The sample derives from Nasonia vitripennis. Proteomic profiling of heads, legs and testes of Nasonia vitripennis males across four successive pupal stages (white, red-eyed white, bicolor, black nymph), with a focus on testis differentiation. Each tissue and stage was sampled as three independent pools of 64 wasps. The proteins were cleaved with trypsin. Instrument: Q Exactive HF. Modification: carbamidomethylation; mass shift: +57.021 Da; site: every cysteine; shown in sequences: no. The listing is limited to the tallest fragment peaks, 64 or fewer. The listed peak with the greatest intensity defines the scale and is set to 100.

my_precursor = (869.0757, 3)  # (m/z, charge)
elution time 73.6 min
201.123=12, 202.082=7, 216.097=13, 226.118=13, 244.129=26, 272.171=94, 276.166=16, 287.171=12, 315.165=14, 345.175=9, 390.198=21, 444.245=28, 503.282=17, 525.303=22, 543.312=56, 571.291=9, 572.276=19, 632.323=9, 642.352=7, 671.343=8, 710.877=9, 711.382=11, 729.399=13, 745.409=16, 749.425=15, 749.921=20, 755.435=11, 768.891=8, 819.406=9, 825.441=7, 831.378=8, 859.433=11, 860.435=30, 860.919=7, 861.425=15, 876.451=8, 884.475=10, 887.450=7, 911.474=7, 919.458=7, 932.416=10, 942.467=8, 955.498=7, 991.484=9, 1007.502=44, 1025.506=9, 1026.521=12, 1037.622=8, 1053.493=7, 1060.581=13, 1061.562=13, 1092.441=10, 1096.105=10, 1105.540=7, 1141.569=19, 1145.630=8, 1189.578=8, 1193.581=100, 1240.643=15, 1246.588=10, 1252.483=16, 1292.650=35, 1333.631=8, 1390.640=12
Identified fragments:
272.171 y2 +PR
572.276 y6
671.343 y7 +V
831.378 y8 +C
932.416 y9 +T
1092.441 y10 +C
1252.483 y11 +C
642.352 b6
755.435 b7 +L
884.475 b8 +E
955.498 b9 +A
1141.569 b11 +AD
571.291 b11^2
1240.643 b12 +V
244.129 a3
Match: AAEKELLEAADVICCTCVGAGDPR, almost certain, 99%
Mods: only the fixed ones
Formula: C106H177N31O39S3
Calculated mass: 2604.1982 Da
Bonds covered: 13 of 23
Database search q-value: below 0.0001
Protein: DNA helicase (A0A7M7GE33)
Protein positions: 586-609
Observed mass: 2604.205 Da
Order not shown by the fragments: A1-L6, A10-D11, G19-D22, P23-R24
Probably mixed in: VTDKVWFDIEIGGEK, 2+, precursor 868.45. Ions: b2 201.123, y4 390.198, b4 444.245, y5 503.282, b5 543.312, y6 632.323, y7 745.409, y8 860.435, b8 991.484, y9 1007.502, y10 1193.581, y11 1292.650